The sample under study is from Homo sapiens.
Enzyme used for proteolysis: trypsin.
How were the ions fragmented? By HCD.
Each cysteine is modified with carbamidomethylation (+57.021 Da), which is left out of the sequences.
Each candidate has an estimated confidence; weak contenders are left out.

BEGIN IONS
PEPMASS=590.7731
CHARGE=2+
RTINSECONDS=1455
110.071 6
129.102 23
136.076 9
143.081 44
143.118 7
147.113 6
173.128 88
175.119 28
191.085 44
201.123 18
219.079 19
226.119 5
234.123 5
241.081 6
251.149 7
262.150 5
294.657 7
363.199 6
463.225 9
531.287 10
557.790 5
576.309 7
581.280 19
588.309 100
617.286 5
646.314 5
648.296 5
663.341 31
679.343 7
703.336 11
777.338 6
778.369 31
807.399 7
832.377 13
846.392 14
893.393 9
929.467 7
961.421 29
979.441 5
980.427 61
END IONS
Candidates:
1. TVSDN[Deamidated]SLSNSR | high, 99%
Theoretical neutral mass: 1179.5368 Da | Species: Homo sapiens
Ion assignments: {"a(2)": 173.128, "y(9)": 980.427, "y(6)": 663.341, "y(7)": 778.369, "y(1)": 175.119, "b(2)": 201.123, "y(8)": 893.393, "y(4)": 463.225, "y(5)": 576.309, "y(2)": 262.150, "y(6)-17": 646.314}